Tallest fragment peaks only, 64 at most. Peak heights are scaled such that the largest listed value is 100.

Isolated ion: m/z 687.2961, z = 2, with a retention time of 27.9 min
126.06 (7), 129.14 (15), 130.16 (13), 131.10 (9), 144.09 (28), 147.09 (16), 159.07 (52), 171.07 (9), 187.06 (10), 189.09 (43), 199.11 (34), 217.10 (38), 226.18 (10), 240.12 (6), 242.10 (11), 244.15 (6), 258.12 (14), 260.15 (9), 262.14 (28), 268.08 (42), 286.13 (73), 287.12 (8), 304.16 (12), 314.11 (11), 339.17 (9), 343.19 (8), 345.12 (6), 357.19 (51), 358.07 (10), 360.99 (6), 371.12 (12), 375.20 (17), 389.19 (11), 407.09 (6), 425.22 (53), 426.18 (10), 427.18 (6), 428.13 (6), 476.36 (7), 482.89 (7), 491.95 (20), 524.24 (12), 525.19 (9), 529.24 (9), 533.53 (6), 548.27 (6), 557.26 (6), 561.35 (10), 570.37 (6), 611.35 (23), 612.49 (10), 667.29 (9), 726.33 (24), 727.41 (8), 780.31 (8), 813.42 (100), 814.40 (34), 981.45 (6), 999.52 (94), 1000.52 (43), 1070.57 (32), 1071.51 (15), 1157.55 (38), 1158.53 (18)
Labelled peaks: 813.42: y7, 999.52: y8, 286.13: b3-H2O, 425.22: y3, 159.07: imm. W, 357.19: b4-H2O, 189.09: a2, 1000.52: y8 M+1, 217.10: b2, 1157.55: y10, 199.11: b2-H2O, 814.40: y7 M+1, 1070.57: y9, 262.14: y2, 726.33: y6, 611.35: y5, 1158.53: y10 M+1, 375.20: b4, 147.09: y1, 129.14: y1-H2O, 1071.51: y9 M+1, 524.24: y4, 304.16: b3, 561.35: b5, 612.49: y5 M+1, 426.18: y3 M+1, 358.07: b4-H2O M+1, 727.41: y6 M+1, 570.37: y10-H2O++, 244.15: y2-H2O, 981.45: y8-H2O
Top hit: DTSAWSDSVYDK (very strong)
Modified residues: none
Molecular formula: C59H84N14O24
Calculated mass: 1372.5783 Da
Intensity explained: 73%
Cleavages seen: 10 of 11
Protein match: Alanine--tRNA ligase (alaS, B8I408)
Species: Ruminiclostridium cellulolyticum
Observed mass: 1372.578 Da
Stretches of unproven order: D1-T2

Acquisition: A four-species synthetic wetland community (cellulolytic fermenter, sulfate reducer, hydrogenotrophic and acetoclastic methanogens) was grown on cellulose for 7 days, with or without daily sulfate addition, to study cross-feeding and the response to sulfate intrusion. The sample: organism: Ruminiclostridium cellulolyticum + Desulfovibrio vulgaris + Methanospirillum hungatei + Methanosaeta concilii; strain: H10 + Hildenborough + JF-1 + GP6; material: cells (quad-culture cell pellet); medium: modified VM medium with 10 g/L cellulose. Digestion: trypsin. Spectra from LTQ Orbitrap Elite, fragmentation method HCD. Fragment masses are of low resolution, good to about 0.5 m/z.